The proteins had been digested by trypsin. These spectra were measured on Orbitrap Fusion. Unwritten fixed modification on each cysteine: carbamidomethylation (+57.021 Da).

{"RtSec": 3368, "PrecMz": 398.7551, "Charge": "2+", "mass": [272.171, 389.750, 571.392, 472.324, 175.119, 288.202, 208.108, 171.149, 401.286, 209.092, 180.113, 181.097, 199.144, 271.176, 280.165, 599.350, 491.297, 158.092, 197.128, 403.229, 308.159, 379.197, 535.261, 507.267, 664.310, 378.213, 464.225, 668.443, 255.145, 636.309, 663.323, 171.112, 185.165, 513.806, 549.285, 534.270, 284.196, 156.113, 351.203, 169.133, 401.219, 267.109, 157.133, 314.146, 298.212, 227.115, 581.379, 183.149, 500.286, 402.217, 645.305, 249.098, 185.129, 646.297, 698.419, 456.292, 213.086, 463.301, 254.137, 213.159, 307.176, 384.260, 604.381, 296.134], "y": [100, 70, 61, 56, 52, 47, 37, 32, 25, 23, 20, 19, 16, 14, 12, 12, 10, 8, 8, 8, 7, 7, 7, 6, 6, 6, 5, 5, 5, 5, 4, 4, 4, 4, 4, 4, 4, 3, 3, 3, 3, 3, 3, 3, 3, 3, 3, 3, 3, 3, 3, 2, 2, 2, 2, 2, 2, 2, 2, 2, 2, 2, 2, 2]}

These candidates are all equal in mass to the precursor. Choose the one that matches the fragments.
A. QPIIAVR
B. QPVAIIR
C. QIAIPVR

It's B: QPVAIIR. How many b and y ions does each candidate match? 3 for A, 6 for B and 2 for C.

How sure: high
Fragment annotation: 157.133 is int AI-CO; 158.092 is y1-NH3; 169.133 is int PV-CO; 171.112 is int VA; 175.119 is y1; 185.129 is int AI; 197.128 is int PV; 208.108 is b2-H2O; 209.092 is b2-NH3; 271.176 is y2-NH3; 284.196 is int VAI; 288.202 is y2; 298.212 is int AII; 307.176 is b3-H2O; 308.159 is b3-NH3; 378.213 is b4-H2O; 379.197 is b4-NH3; 384.260 is y3-NH3; 389.750 is prec-H2O^2+; 401.286 is y3; 472.324 is y4; 491.297 is b5-H2O; 571.392 is y5; 604.381 is b6-H2O; 668.443 is y6